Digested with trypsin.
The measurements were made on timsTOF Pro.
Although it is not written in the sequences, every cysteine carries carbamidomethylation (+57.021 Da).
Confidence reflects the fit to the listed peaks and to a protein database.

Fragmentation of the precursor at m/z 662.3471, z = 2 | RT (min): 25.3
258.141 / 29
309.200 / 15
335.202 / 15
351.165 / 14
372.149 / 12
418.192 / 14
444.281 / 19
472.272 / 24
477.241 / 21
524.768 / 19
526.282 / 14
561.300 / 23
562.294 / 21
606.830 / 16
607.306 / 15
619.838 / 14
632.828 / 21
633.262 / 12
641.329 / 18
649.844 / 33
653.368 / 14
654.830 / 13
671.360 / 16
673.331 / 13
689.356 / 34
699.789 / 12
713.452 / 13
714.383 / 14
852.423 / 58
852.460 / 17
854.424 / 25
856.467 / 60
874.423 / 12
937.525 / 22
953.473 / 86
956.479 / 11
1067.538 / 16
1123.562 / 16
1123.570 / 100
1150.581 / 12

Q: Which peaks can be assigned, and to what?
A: {"561.30": "y4", "689.36": "y5", "852.42": "y6", "953.47": "y7", "477.24": "y7 2+", "1123.57": "y9", "562.29": "y9 2+", "258.14": "b3", "472.27": "b5", "671.36": "y5-H2O", "524.77": "y8-H2O 2+", "874.42": "b8-H2O", "444.28": "a5"}

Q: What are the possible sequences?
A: SLGLTYQEEKR (0.99)

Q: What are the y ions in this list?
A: y4, y5, y6, y7 and y9.

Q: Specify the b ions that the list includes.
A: b3 and b5.

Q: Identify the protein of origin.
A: ATP-binding cassette, subfamily B (SAMN05444388_11398, A0A1M5UCF9), residues 216 to 226; number of other genes with the same peptide: 1.